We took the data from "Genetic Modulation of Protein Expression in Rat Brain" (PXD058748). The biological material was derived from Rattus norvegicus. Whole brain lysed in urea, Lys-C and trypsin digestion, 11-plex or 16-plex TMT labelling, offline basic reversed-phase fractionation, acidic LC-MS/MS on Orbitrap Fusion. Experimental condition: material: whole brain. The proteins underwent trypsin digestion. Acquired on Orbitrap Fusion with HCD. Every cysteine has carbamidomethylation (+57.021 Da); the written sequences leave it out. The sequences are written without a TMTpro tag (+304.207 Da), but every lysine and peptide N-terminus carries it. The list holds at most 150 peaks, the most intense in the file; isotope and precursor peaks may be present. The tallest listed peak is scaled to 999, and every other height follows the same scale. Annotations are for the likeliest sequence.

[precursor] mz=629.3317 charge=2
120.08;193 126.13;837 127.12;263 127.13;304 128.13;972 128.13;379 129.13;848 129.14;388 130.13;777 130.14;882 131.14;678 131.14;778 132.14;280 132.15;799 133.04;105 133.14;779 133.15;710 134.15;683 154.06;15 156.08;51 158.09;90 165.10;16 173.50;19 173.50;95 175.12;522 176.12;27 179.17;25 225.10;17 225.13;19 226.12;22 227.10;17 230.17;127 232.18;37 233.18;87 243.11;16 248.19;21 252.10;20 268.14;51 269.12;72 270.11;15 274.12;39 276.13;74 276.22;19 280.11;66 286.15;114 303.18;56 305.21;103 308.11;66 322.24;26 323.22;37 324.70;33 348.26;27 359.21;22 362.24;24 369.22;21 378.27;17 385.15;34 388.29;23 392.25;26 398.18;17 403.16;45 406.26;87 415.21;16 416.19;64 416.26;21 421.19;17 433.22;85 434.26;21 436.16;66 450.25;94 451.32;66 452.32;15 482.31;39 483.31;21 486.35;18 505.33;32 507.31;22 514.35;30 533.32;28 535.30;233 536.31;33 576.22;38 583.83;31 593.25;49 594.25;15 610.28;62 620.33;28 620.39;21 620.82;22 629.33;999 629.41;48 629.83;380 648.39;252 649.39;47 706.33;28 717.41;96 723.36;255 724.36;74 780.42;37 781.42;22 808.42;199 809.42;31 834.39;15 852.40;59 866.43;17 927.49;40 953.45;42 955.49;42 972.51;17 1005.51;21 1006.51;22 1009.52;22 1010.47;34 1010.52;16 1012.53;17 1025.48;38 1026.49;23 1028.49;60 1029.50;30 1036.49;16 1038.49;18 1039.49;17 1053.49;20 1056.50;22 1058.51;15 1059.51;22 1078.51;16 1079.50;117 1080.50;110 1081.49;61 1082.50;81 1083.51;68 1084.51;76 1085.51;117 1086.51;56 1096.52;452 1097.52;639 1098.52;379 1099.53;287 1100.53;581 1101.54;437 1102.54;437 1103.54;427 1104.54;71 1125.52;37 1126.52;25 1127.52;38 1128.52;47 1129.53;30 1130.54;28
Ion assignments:
120.08 → imm. F
126.13 → reporter ion
127.12 → reporter ion
127.13 → reporter ion
128.13 → reporter ion
128.13 → reporter ion
129.13 → reporter ion
129.14 → reporter ion
130.13 → reporter ion
130.14 → reporter ion
131.14 → reporter ion
131.14 → reporter ion
132.14 → reporter ion
132.15 → reporter ion
133.04 → imm. C(cam)
133.14 → reporter ion
133.15 → reporter ion
134.15 → reporter ion
158.09 → y(1)-NH3
175.12 → y(1)
176.12 → y(1) iso1
286.15 → y(2)-NH3
303.18 → y(2)
305.21 → whole tag
378.27 → a(1)
385.15 → internal ELC-H2O
403.16 → internal ELC
406.26 → b(1)
421.19 → internal LCF
433.22 → y(3)-NH3
436.16 → internal CFQ
450.25 → y(3)
507.31 → a(2)
535.30 → b(2)
536.31 → b(2) iso1
593.25 → y(4)-NH3
594.25 → y(4)-NH3 iso1
610.28 → y(4)
620.33 → precursor-H2O^2
620.39 → a(3)
620.82 → precursor-NH3^2
629.33 → precursor^2
629.83 → precursor^2 iso1
648.39 → b(3)
649.39 → b(3) iso1
706.33 → y(5)-NH3
723.36 → y(5)
724.36 → y(5) iso1
780.42 → a(4)
781.42 → a(4) iso1
808.42 → b(4)
809.42 → b(4) iso1
834.39 → y(6)-H2O
852.40 → y(6)
927.49 → a(5)
955.49 → b(5)
Suggested sequence: TELCFQR
Estimated probability: 0.99
Could also be: -
Modified residues: only the fixed ones
Elemental formula: C48[13C]7H89N13[15N]2O16S
Monoisotopic mass: 1256.6508 Da
Bonds covered: 6 of 6
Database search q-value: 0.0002